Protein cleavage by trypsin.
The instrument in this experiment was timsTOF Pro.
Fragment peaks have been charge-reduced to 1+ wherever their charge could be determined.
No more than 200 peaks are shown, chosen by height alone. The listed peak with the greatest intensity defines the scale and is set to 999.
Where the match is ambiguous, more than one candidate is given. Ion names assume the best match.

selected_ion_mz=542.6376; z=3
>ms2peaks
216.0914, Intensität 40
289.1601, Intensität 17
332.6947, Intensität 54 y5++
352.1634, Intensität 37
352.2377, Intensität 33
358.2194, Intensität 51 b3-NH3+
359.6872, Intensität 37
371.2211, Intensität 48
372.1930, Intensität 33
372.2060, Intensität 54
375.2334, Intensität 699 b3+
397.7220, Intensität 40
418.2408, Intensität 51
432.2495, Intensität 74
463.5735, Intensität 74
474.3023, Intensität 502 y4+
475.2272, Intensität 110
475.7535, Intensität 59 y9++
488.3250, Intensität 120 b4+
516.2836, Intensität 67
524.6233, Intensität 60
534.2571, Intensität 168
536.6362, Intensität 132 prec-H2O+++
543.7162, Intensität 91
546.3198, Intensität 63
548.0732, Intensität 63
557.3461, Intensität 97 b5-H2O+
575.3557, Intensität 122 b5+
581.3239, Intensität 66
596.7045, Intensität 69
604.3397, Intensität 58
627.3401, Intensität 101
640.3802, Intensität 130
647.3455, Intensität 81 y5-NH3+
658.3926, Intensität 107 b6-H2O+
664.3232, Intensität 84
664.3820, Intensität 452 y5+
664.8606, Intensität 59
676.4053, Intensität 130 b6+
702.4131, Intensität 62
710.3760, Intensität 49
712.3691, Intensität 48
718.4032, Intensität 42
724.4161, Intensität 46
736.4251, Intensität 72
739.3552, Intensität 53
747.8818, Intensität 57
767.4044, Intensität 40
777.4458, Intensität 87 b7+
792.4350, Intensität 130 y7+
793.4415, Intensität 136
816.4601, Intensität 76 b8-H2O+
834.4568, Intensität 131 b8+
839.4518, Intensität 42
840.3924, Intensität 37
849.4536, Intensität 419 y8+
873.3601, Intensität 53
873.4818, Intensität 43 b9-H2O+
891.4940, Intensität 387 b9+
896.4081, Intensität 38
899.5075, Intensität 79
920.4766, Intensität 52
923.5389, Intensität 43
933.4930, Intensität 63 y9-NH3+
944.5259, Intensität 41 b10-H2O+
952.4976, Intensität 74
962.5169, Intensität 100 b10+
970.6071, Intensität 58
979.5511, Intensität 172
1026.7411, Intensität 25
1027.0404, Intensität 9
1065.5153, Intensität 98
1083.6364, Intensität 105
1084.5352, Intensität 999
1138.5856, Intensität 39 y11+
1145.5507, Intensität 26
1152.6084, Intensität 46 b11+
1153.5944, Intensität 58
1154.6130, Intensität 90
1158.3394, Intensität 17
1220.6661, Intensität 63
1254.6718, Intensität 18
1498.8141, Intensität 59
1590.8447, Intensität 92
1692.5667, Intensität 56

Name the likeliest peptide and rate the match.
KVFLSTTGGAW[Trp->Kynurenin]VISR
Est. probability: 90%

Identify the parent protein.
Flavin-containing monooxygenase 1 (Fmo1, P50285), residues 209 to 223.

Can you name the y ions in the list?
y4, y5, y7, y8, y9 and y11.

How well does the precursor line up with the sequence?
From the calculated m/z, 542.6385, an error of -1.7 ppm follows.

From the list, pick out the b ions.
b3, b4, b5, b6, b7, b8, b9, b10 and b11.